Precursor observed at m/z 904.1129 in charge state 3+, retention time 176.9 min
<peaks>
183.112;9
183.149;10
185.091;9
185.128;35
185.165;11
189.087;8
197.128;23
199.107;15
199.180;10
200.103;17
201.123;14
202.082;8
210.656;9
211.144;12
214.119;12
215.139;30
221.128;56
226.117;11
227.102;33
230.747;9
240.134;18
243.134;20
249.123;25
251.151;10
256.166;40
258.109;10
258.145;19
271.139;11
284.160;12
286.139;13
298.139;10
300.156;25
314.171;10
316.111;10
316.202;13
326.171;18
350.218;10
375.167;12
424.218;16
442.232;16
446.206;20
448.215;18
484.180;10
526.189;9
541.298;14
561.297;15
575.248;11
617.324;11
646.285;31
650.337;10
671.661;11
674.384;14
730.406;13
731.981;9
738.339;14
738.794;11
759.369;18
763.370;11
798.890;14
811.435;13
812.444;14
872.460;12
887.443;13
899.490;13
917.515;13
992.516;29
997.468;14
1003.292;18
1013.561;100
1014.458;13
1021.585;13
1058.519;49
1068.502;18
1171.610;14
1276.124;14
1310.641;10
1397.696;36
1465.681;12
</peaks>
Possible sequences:
1. EIAQVGTISANNDPEIGELIAEAMD[Dehydrated]K	0.90
Mods: dehydration on D25; Molecular formula: C115H188N30O43S; Precursor mass error: +0.1 ppm; Intensity explained: 33%; Bond coverage: 15 of 25; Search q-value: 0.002; From protein: Chaperonin GroEL (groEL, Q8KF02); Protein's organism: Chlorobaculum tepidum; Residues whose order the peaks leave open: E1-I2, G6-I8, A10-D13, P14-E15, G17-E18, M24-K26
Fragment assignments: 215.139 [a2], 226.117 [y2-H2O], 227.102 [y2-NH3], 240.134 [int VGT-H2O], 243.134 [b2], 258.145 [int VGT], 300.156 [int EIG], 314.171 [b3], 375.167 [y3], 424.218 [b4-H2O], 442.232 [b4], 446.206 [y4], 541.298 [b5], 575.248 [y5], 646.285 [y6], 759.369 [y7], 812.444 [b8], 872.460 [y8], 899.490 [b9], 1058.519 [y10], 1171.610 [y11], 1397.696 [y13]

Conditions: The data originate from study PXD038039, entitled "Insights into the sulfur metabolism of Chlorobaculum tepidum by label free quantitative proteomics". The sample was taken from Chlorobaculum tepidum TLS. Conditions of this sample: material: whole cell lysate; time: 20 hours post incubation. Protein cleavage by trypsin. Dissociation method: HCD.